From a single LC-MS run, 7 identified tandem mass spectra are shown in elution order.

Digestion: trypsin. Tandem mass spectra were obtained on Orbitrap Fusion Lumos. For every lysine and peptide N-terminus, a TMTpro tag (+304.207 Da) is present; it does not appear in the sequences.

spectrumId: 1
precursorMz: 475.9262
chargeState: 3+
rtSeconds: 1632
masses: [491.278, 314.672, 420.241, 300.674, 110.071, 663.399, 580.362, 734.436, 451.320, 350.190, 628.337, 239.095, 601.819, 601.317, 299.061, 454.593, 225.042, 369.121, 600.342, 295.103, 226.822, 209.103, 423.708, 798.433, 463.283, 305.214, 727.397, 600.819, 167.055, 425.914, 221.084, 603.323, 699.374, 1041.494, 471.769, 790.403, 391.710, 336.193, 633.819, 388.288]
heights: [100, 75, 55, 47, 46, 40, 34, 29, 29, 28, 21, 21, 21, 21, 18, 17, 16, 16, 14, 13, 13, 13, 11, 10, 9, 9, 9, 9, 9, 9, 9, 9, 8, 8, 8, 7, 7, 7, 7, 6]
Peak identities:
110.071,imm. H
209.103,int(AH)
305.214,tag ion
314.672,b3++
350.190,b4++
420.241,b1
423.708,b5++
451.320,y1
454.593,parent-CH4SO+++
463.283,a2
491.278,b2
580.362,y2
600.342,a3
628.337,b3
663.399,y3-CH4SO
699.374,b4
727.397,y3
734.436,y4-CH4SO
798.433,y4
Potential peptides: {"DAHAM(ox)EK": "99%"}
Molecular formula: C48[13C]14H102N12[15N]4O19S; Monoisotopic mass: 1424.7579 Da; Precursor mass error: -0.8 ppm; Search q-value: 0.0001

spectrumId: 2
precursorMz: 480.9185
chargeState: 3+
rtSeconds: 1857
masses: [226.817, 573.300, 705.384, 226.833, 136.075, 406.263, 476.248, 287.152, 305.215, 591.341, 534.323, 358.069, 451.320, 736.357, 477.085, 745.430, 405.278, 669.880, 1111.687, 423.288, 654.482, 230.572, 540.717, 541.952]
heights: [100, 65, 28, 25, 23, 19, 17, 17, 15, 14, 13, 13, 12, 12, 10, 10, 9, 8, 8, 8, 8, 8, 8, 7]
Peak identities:
136.075,imm. Y
287.152,y5++
305.215,tag ion
406.263,b1
476.248,y4
534.323,b2
573.300,y5
591.341,b3
705.384,b4
736.357,y6
Potential peptides: {"TQGNYPATER": "99%"}
Molecular formula: C55[13C]7H98N16[15N]2O21; Monoisotopic mass: 1439.7329 Da; Precursor mass error: +0.5 ppm; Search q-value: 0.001

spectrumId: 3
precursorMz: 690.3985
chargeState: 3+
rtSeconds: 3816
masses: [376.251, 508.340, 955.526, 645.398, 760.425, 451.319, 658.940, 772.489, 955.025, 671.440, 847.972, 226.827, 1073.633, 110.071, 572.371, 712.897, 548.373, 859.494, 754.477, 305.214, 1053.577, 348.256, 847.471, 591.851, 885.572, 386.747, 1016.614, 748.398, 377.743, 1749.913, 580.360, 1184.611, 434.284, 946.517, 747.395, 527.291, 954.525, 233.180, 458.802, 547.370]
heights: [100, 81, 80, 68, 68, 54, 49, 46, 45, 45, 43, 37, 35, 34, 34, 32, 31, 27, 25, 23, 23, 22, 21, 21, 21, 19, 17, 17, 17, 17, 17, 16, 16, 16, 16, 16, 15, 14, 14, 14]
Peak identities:
110.071,imm. H
305.214,tag ion
348.256,a1
376.251,b1
451.319,y1
508.340,y2
527.291,y7++
572.371,b3
645.398,y3
671.440,b4
712.897,b11++
754.477,b5-H2O
760.425,y4
772.489,b5
847.471,y13++
847.972,y13++ isotope
859.494,y5
885.572,b6
1016.614,b7
1053.577,y7
1073.633,b8
1184.611,y8
Potential peptides: {"APVVTIMGHVDHGK": "99%"}
Molecular formula: C80[13C]14H155N21[15N]4O24S; Monoisotopic mass: 2068.1749 Da; Precursor mass error: -0.6 ppm; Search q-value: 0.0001

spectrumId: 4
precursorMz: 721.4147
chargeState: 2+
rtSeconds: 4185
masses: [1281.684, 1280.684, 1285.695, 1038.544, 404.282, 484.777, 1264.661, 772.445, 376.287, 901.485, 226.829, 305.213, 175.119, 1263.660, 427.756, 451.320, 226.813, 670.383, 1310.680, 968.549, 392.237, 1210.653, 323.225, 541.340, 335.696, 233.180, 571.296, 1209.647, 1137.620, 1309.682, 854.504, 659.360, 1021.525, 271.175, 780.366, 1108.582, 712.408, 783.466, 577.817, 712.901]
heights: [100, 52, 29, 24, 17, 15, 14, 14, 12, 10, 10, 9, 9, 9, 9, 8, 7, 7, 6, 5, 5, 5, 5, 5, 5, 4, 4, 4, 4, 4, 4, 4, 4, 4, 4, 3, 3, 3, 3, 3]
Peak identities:
175.119,y1
271.175,y2-NH3
305.213,tag ion
376.287,a1
392.237,b4++
404.282,b1
427.756,b5++
484.777,b6++
541.340,b2
571.296,y4-NH3
577.817,b7++
659.360,y5
670.383,b3
712.408,parent-H2O++
712.901,parent-NH3++
772.445,y6
783.466,b4
854.504,b5
901.485,y7
968.549,b6
1021.525,y8-NH3
1038.544,y8
Potential peptides: {"VHELANWLR": "99%"}
Molecular formula: C60[13C]7H105N17[15N]2O16; Monoisotopic mass: 1440.8162 Da; Precursor mass error: -1.0 ppm; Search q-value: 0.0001

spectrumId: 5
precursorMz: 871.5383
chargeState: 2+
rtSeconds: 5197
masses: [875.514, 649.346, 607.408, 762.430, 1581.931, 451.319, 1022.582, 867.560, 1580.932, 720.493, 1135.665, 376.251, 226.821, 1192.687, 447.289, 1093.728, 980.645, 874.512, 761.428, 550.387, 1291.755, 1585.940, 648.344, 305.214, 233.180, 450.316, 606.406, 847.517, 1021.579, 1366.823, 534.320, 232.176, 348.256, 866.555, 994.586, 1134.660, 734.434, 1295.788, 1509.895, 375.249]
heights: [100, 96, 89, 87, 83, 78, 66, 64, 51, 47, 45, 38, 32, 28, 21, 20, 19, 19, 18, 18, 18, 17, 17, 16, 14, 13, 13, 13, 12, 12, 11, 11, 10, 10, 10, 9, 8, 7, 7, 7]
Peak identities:
305.214,tag ion
348.256,a1
376.251,b1
447.289,b2
451.319,y1
534.320,b3
550.387,y2
607.408,y3
649.346,b4
720.493,y4
734.434,a5
762.430,b5
847.517,a6
867.560,y5
875.514,b6
980.645,y6
994.586,a7
1022.582,b7
1093.728,y7
1135.665,b8
1192.687,b9
1291.755,b10
1295.788,y9
1366.823,y10
Potential peptides: {"AASDLIFLGVK": "99%"}
Molecular formula: C69[13C]14H138N14[15N]4O21; Monoisotopic mass: 1741.0635 Da; Precursor mass error: -0.8 ppm; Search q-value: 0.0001

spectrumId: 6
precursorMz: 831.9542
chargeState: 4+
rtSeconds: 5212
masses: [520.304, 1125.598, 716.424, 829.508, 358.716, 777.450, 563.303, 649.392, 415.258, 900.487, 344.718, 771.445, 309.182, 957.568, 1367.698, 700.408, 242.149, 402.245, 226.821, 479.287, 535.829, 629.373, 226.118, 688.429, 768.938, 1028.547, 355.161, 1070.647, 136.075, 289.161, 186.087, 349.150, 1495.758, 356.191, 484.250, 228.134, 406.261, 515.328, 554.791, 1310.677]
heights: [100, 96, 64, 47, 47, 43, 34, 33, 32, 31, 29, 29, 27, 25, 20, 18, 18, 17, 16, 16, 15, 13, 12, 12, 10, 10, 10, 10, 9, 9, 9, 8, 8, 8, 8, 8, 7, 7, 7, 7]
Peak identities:
136.075,imm. Y
186.087,int(AN)
226.118,int(QP)
228.134,int(LN)
242.149,int(LQ)
289.161,y2
349.150,int(NAY)
355.161,int(PQE)
356.191,int(QLN)
402.245,y3
406.261,b1
515.328,y4
520.304,b2
554.791,y10-NH3++
563.303,y10++
629.373,y5
688.429,a4
700.408,y6
716.424,b4
771.445,y7
829.508,b5
900.487,y8
957.568,b6
1028.547,y9
1070.647,b7
1125.598,y10
1310.677,y12
1367.698,y13
1495.758,y14
Potential peptides: {"TNPVLQLNLANAYLQGGQPQEAANILNR": "99%"}
Molecular formula: C139[13C]7H239N41[15N]2O45; Monoisotopic mass: 3323.7911 Da; Precursor mass error: -1.0 ppm; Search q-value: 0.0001

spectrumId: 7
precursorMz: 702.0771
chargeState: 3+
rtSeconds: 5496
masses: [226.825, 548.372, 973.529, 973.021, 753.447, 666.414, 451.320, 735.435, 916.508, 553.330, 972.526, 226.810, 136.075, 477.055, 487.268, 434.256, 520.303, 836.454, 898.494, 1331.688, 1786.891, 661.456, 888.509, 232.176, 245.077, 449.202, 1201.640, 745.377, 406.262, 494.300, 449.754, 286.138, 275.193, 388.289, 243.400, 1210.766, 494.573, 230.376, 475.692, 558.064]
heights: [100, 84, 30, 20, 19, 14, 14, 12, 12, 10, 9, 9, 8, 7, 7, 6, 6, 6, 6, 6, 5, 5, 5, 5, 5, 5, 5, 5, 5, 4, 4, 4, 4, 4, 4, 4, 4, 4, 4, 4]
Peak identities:
136.075,imm. Y
245.077,int(DE)
286.138,int(GLD)
406.262,b1
449.202,int(YGLD)
451.320,y1
548.372,y2
553.330,b2
661.456,y3
666.414,b3
735.435,b4-H2O
753.447,b4
888.509,a5
898.494,b5-H2O
916.508,b5
973.529,b6
1201.640,b8
Potential peptides: {"TFLSYGLDELIPK": "99%"}
Molecular formula: C87[13C]14H160N16[15N]4O27; Monoisotopic mass: 2103.2113 Da; Precursor mass error: -0.9 ppm; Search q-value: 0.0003